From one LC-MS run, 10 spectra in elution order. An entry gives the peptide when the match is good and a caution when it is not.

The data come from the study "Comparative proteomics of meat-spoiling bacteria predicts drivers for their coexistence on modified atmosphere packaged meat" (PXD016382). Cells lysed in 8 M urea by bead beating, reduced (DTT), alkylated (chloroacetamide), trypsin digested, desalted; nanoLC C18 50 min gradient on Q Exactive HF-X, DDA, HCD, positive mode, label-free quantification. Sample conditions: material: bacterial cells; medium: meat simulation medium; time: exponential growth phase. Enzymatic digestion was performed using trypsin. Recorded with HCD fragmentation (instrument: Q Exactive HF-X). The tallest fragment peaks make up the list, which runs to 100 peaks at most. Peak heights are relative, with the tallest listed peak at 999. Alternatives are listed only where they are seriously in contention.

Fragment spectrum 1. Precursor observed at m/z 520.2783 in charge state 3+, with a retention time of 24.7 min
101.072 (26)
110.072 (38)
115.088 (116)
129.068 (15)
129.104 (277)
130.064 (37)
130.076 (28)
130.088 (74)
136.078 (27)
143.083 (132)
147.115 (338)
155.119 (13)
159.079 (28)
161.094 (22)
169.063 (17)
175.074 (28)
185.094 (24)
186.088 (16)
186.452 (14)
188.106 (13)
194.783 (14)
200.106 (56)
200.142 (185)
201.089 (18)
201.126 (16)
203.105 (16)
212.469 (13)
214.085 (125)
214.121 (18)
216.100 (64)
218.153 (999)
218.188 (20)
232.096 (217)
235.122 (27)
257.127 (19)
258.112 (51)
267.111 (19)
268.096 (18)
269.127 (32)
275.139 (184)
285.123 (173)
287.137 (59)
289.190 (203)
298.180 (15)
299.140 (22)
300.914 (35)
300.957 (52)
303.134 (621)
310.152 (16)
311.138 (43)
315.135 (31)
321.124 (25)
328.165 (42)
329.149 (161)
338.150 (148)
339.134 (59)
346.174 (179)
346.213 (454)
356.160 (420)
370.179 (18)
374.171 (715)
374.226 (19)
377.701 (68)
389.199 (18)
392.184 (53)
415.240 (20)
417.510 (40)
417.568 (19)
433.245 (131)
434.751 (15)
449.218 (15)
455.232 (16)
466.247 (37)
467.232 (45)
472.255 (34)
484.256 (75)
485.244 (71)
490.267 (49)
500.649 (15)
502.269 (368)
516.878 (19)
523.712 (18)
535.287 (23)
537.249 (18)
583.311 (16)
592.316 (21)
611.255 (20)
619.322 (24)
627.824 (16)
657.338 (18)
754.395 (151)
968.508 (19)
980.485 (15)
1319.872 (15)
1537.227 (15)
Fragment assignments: nothing assigned
Rank 1: no reliable match

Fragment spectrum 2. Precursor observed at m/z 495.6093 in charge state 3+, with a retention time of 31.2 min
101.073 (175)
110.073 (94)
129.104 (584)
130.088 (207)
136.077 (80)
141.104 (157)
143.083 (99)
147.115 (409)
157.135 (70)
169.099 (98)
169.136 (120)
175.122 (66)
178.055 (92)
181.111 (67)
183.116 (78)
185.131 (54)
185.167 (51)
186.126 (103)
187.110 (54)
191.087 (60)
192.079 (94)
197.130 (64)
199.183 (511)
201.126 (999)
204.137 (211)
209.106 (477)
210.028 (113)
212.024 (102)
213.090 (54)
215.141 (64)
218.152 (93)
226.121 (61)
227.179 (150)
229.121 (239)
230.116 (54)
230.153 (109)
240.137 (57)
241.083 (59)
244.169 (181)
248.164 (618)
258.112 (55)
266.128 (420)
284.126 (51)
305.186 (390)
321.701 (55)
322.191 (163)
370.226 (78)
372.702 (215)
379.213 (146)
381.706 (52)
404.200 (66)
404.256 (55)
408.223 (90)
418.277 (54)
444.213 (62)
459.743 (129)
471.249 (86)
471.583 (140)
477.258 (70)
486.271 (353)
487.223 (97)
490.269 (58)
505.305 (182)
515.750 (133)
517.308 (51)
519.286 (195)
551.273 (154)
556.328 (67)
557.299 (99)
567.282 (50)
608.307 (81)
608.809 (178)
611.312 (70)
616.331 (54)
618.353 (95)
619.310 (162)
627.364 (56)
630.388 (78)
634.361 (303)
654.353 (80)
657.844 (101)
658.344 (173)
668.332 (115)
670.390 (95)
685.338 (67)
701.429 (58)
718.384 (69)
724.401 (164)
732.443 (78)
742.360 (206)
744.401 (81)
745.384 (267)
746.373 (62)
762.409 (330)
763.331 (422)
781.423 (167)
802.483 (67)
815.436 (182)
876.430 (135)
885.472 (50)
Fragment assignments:
101.073  immonium Q
129.104  y1-H2O
130.088  y1-NH3
147.115  y1
157.135  a2
185.131  b2
408.223  y7++
490.269  y4
557.299  b5
619.310  y5
670.390  b6
718.384  y6
815.436  y7
Rank 1: IADKEIPVENTQK
Est. probability: 85%
Also possible: IADKEIPVENQTK (confidence 5%)
These differ by one swap of neighbours.
Calculated mass: 1483.7882 Da

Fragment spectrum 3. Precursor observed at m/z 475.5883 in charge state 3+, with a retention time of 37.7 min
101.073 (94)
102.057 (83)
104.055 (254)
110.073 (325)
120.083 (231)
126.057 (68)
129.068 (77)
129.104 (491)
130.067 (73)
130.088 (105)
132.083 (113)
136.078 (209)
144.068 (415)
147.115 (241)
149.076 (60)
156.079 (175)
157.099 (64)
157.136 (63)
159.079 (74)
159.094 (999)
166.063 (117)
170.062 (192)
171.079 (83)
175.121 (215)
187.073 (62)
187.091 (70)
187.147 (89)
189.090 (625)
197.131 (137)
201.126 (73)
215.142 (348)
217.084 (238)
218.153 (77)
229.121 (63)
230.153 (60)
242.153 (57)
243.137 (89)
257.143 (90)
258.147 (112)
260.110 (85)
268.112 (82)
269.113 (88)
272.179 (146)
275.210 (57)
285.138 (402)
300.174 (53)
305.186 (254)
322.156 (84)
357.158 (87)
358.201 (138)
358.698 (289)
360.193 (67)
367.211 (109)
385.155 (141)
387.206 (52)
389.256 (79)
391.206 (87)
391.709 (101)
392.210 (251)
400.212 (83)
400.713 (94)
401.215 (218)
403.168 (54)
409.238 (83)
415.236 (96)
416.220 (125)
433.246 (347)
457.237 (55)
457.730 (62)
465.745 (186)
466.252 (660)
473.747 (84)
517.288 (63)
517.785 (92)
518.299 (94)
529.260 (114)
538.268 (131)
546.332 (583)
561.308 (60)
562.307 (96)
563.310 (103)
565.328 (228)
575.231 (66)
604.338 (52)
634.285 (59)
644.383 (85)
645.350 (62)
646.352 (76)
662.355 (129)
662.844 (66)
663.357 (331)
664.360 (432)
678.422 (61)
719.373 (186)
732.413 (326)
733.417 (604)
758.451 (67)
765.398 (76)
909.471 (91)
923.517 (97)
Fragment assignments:
101.073  immonium Q
102.057  a1
104.055  immonium M
110.073  immonium H
175.121  y1
215.142  a2
243.137  b2
392.210  y3-NH3
409.238  y3
517.288  y10-H2O++
517.785  y10-NH3++
565.328  y5
923.517  y9
Rank 1: EIMQGSTLVGPHR
Est. probability: 70%
Also possible: something unlisted (confidence 30%)

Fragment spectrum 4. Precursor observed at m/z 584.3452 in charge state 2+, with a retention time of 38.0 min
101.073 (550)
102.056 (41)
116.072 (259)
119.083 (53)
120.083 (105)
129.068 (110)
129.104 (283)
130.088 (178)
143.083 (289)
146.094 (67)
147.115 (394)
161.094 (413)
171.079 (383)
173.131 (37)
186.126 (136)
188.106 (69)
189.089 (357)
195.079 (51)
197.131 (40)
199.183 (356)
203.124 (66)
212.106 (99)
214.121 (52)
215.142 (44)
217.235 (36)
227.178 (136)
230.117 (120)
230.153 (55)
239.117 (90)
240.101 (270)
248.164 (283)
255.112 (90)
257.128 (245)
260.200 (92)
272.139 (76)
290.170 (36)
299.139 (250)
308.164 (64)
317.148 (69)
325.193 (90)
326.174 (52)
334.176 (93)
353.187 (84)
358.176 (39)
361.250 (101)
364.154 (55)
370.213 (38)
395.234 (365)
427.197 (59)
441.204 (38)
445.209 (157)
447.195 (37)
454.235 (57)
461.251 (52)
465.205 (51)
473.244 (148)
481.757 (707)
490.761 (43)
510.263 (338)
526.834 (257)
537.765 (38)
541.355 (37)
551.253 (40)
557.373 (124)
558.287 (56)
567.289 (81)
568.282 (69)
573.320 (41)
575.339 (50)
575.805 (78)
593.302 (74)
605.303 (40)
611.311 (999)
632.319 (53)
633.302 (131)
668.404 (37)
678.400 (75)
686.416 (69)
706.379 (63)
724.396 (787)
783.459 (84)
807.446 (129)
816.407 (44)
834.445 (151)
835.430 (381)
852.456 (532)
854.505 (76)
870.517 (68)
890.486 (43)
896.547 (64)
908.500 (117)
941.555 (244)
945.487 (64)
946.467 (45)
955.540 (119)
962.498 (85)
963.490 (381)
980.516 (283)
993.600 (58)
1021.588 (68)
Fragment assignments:
102.056  immonium E
129.104  y1-H2O
130.088  y1-NH3
147.115  y1
255.112  b2-NH3
260.200  y2
272.139  b2
290.170  b5++
361.250  y3
526.834  y9++
575.339  parent-H2O++
668.404  y6-H2O
678.400  b6
686.416  y6
807.446  b7
890.486  b8-H2O
908.500  b8
1021.588  b9
Rank 1: DRPIPVETLK
Est. probability: 90%
Calculated mass: 1166.6659 Da
Likely interfering peptide: STQQITDFTK, 2+, precursor 584.80. Ions: b2 189.089, y2 248.164, b3 317.148, y3 395.234, b4 445.209, y4 510.263, y5 611.311, y6 724.396, y7 852.456, y8 980.516

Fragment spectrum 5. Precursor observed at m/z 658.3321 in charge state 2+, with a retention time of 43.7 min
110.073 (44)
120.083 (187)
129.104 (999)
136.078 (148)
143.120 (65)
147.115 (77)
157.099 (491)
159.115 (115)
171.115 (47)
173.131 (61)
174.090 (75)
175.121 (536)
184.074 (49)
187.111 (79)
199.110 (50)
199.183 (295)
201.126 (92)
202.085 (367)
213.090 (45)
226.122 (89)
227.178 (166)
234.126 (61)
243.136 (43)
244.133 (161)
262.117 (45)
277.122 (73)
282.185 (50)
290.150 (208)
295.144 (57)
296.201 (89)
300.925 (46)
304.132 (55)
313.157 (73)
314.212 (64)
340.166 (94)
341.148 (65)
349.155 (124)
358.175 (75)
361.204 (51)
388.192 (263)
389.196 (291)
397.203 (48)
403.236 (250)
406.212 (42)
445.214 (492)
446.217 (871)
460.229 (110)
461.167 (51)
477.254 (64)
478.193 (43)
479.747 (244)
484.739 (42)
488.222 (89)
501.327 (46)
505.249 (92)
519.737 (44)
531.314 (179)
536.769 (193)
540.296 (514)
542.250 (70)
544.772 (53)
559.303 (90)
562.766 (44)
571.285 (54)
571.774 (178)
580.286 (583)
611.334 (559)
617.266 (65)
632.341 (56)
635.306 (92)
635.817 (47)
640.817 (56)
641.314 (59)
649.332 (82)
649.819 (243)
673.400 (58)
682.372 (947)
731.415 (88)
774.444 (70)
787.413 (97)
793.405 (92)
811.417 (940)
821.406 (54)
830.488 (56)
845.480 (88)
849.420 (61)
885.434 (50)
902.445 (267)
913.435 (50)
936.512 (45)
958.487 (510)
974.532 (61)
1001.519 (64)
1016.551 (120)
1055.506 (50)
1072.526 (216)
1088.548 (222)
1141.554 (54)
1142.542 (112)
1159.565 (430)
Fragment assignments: nothing assigned
Rank 1: no peptide assigned

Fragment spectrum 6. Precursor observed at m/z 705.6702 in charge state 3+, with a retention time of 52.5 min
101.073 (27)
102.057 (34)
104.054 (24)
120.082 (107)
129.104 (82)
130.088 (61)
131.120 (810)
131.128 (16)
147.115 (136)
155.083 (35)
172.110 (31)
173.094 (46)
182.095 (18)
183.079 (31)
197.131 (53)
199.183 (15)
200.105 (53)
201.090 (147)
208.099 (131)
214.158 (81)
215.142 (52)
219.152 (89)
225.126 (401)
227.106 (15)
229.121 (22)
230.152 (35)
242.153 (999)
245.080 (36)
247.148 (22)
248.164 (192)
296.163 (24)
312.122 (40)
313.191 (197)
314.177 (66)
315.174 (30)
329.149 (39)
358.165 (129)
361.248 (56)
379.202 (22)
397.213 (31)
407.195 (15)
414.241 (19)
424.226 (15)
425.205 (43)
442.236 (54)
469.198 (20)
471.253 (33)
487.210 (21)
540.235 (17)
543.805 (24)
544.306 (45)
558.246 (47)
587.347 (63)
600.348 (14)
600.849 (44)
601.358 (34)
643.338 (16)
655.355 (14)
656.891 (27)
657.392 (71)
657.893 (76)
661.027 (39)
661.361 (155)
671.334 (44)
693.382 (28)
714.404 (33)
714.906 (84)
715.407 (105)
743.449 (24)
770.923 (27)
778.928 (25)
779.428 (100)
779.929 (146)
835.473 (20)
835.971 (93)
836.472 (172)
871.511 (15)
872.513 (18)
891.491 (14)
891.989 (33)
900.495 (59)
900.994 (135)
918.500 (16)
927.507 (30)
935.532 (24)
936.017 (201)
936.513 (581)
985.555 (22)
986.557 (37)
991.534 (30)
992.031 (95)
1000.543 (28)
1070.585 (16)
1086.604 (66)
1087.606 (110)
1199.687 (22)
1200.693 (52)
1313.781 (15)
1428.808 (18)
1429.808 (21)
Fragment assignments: nothing assigned
Rank 1: unidentified

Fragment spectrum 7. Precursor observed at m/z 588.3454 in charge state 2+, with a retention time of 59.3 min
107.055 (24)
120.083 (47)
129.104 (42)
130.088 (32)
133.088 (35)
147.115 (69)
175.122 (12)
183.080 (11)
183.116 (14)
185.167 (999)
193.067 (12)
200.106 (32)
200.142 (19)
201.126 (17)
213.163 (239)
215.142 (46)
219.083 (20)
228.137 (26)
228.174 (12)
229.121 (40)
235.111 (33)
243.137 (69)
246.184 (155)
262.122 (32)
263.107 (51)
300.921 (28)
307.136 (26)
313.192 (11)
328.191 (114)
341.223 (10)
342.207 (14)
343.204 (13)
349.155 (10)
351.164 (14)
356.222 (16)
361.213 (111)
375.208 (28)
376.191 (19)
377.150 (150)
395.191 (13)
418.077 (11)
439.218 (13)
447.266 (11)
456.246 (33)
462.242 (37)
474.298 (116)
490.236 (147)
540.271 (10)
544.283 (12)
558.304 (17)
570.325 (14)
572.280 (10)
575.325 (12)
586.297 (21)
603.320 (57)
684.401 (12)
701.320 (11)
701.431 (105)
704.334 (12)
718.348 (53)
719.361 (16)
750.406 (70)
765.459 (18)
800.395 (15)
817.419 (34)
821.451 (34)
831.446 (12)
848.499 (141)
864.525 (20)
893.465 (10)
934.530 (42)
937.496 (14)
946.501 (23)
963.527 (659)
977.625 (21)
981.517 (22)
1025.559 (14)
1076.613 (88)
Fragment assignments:
120.083  immonium F
129.104  y1-H2O
130.088  y1-NH3
147.115  y1
185.167  a2
200.142  internal NI-CO
201.126  internal ID-CO
213.163  b2
228.137  internal NI
228.174  y2-H2O
229.121  internal ID
235.111  internal DF-CO
246.184  y2
262.122  internal FN
263.107  internal DF
328.191  b3
341.223  internal NIL
342.207  internal ILD
343.204  y3-H2O
361.213  y3
375.208  internal FNI
376.191  internal IDF
377.150  internal DFN
474.298  y4
490.236  internal IDFN
572.280  b5-NH3
684.401  y6-NH3
701.431  y6
848.499  y7
946.501  y8-NH3
963.527  y8
1076.613  y9
Rank 1: VIDFNILDVK
Est. probability: 99%
Calculated mass: 1174.6598 Da

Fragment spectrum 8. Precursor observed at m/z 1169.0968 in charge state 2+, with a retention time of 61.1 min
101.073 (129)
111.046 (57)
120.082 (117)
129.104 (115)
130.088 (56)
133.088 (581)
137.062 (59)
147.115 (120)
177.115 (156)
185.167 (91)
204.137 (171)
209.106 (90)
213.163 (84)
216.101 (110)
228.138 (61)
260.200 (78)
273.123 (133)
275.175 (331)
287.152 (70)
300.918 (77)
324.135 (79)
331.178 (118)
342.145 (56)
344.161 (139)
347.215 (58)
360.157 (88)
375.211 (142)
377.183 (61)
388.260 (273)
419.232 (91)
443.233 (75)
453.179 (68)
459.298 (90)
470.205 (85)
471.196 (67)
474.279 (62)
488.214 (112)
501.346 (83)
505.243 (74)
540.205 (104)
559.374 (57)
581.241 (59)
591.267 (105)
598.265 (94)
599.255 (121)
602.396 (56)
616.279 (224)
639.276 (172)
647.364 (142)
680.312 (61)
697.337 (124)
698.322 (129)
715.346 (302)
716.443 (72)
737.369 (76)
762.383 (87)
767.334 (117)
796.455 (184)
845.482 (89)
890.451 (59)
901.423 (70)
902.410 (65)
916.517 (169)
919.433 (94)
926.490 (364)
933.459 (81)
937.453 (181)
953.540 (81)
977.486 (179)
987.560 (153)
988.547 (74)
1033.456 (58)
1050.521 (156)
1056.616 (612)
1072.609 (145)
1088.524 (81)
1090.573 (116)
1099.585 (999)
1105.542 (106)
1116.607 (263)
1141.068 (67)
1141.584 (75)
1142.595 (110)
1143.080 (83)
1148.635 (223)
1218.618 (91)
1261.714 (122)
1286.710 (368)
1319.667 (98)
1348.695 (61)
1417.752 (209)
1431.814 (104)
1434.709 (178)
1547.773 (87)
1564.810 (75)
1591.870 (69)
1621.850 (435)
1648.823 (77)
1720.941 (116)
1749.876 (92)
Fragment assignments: nothing assigned
Rank 1: unassigned

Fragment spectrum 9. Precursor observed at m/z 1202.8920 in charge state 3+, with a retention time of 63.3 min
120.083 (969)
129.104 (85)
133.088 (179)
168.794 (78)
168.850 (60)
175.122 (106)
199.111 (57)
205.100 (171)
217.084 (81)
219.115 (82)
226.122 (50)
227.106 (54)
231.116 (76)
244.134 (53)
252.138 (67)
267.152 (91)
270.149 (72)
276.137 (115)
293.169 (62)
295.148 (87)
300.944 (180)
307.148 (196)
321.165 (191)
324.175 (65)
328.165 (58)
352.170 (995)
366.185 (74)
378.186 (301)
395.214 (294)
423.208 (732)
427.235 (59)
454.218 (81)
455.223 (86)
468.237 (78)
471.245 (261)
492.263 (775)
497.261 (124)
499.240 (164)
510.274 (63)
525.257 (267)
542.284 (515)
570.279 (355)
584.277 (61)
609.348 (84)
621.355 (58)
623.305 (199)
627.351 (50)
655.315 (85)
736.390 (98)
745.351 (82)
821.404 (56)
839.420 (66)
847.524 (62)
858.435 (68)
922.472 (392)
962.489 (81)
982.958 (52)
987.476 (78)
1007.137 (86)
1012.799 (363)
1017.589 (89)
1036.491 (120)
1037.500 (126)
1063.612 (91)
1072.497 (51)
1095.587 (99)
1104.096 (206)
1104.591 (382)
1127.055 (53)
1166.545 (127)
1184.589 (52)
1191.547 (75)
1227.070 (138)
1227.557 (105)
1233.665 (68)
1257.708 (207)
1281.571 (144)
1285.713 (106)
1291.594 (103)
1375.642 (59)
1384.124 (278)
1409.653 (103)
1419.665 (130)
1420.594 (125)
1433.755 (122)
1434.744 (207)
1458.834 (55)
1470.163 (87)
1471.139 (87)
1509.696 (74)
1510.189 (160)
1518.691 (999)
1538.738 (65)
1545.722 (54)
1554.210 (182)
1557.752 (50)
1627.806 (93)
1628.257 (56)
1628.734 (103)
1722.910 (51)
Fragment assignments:
120.083  immonium F
175.122  y1
199.111  internal PT
205.100  b2
219.115  internal FA
244.134  internal KD
252.138  internal APT-H2O
267.152  internal FF-CO
270.149  internal APT
295.148  internal FF
324.175  a3
352.170  b3
366.185  internal FFA
378.186  y3-NH3
423.208  internal GFFA
471.245  a4
492.263  y4
499.240  b4
510.274  internal YAFK
542.284  a5
570.279  b5
584.277  internal PTAGQE
623.305  y5
736.390  y6
821.404  b8-H2O
839.420  b8
922.472  y7
982.958  y16++
1037.500  y8
1166.545  y9
1191.547  y20++
1227.070  y21++
1281.571  y10
1291.594  y22++
1384.124  y24++
1470.163  y26++
1509.696  y27-H2O++
1510.189  y27-NH3++
1518.691  y27++
1538.738  y12-H2O
1554.210  y28++
Rank 1: FGFFAPTAGQEASQMASSYAFKDEDWLMPGYR via the M+1 peak
Est. probability: 90%
Calculated mass: 3604.6068 Da

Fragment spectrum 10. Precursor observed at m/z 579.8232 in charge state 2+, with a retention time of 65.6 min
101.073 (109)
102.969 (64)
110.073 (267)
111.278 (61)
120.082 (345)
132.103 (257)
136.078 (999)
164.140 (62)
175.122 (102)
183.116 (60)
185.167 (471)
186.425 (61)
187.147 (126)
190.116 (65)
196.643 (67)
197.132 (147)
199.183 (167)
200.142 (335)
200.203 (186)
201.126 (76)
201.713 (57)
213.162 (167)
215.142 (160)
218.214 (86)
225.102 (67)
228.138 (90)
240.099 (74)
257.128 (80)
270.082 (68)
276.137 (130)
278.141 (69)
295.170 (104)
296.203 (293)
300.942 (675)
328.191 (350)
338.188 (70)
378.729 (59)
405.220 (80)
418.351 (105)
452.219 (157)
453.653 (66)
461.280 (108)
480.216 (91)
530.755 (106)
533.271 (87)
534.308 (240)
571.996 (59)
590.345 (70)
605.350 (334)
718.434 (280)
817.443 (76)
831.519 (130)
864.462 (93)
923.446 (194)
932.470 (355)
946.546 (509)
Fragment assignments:
101.073  immonium Q
120.082  immonium F
132.103  y1
136.078  immonium Y
187.147  a2
197.132  b2-H2O
215.142  b2
295.170  y2
296.203  b3-H2O
405.220  y3-H2O
461.280  b4
590.345  b5-H2O
864.462  b7
Rank 1: LTVFFQQYI
Est. probability: 65%
Also possible: something unlisted (confidence 35%)